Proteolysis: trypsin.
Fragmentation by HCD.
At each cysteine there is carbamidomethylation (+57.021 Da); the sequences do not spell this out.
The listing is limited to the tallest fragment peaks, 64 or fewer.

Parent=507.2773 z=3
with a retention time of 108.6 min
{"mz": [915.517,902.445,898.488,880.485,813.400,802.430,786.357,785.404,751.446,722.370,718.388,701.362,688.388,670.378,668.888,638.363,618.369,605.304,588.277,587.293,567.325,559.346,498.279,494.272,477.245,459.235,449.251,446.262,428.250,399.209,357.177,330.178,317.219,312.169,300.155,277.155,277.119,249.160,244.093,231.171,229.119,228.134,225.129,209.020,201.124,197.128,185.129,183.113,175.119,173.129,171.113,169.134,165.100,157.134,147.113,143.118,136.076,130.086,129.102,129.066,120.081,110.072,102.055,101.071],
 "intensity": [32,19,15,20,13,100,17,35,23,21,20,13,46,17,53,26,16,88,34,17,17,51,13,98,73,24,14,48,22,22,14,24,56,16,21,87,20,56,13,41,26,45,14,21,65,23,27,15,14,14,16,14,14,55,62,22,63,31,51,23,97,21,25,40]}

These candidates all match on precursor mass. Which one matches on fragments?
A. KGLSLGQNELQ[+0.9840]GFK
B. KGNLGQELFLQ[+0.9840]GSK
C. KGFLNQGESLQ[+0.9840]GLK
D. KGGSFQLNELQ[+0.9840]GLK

D

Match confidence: 99%
Interpreted peaks: y1 = 147.113, y3 = 317.219, y4 = 446.262, y5 = 559.346, y6 = 688.388, y7 = 802.430, y8 = 915.517, b4 = 330.178, b5 = 477.245, b6 = 605.304, b7 = 718.388, y1-H2O = 129.102, y1-NH3 = 130.086, y4-H2O = 428.250, y6-H2O = 670.378, y7-NH3 = 785.404, y8-NH3 = 898.488, y8-H2O++ = 449.251, b4-H2O = 312.169, b5-H2O = 459.235, b6-H2O = 587.293, b6-NH3 = 588.277, b7-NH3 = 701.362, GL-CO internal = 143.118, GL internal = 171.113, LN internal = 228.134, NE internal = 244.093, LQ[+0.9840]G internal = 300.155, LNE internal = 357.177, immonium Q = 101.071, immonium E = 102.055, immonium F = 120.081